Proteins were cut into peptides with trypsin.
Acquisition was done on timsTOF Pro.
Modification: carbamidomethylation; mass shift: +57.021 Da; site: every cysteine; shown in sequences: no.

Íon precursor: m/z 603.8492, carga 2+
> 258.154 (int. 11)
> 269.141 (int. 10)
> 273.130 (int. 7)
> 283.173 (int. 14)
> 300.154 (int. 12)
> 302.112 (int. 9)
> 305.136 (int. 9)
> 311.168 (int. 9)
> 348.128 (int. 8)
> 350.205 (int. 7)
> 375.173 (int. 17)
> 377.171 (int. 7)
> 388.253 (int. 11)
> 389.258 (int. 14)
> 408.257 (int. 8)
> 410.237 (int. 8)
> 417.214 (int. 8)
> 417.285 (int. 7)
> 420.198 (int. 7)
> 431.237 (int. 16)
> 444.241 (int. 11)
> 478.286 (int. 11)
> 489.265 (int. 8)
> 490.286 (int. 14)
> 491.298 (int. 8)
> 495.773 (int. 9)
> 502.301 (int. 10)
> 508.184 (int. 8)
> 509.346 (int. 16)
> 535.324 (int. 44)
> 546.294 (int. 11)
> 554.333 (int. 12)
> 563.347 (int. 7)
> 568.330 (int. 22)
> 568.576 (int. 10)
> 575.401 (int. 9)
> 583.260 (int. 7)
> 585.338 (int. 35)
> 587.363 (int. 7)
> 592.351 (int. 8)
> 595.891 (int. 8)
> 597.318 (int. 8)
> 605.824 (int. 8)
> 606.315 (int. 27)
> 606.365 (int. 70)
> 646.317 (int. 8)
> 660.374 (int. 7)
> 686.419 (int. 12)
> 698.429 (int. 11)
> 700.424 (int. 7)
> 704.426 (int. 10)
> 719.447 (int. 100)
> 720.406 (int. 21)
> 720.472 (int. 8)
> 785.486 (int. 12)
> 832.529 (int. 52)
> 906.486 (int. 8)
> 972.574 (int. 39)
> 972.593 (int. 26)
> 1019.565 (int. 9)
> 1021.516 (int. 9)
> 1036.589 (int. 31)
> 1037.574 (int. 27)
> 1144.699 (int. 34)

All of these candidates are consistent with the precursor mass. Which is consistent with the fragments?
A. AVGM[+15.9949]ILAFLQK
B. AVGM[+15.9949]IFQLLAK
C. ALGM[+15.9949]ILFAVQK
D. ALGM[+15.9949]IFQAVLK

The answer is AVGM[+15.9949]ILAFLQK, option A. In terms of matched b and y ions, the counts are 9 for A, 6 for B, 2 for C and 1 for D.

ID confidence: 0.99
Annotation:
719.447: y6
606.365: y5
832.529: y7
535.324: y4
1036.589: y9
972.593: y9-CH4SO
568.330: y10 2+
375.173: b4
490.286: y8 2+
388.253: y3
1019.565: y9-NH3
408.257: y7-NH3 2+
417.214: internal VGM[+15.9949]I